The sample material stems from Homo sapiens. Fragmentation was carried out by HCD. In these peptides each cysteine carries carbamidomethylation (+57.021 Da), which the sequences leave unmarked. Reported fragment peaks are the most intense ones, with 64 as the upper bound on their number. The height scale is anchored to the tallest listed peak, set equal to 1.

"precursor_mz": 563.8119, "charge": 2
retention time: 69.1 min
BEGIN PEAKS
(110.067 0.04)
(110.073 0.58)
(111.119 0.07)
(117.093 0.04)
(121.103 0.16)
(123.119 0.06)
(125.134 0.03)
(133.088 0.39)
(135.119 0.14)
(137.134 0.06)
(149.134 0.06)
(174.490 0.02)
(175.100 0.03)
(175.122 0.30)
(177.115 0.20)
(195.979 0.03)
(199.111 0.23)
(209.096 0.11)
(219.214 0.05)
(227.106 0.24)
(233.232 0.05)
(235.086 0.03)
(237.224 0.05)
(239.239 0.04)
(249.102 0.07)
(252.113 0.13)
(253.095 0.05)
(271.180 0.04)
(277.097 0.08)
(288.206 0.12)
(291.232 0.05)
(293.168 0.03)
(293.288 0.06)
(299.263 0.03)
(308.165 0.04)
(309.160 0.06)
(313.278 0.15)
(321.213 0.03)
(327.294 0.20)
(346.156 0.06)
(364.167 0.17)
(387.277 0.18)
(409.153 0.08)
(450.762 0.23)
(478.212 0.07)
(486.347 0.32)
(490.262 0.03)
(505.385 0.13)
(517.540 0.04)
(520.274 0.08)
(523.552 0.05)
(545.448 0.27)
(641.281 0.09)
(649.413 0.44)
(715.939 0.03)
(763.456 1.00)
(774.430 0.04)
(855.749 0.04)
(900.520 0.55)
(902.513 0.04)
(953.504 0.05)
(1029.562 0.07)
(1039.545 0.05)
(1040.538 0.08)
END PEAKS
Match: PEHRRYLR
P(correct): 90%
Chemical formula: C49H79N19O12 | Theoretical neutral mass: 1125.6156 Da | Precursor mass error: -5.6 ppm | Matched intensity: 45% | Precursor neutral mass: 1125.609 Da
Annotated peaks: imm(H) 110.073, y(1) 175.122, a(2) 199.111, b(2)-H2O 209.096, b(2) 227.106, y(2)-NH3 271.180, y(2) 288.206, b(3)-H2O 346.156, b(3) 364.167, y(6)^2 450.762, y(5) 763.456, y(6) 900.520, y(7) 1029.562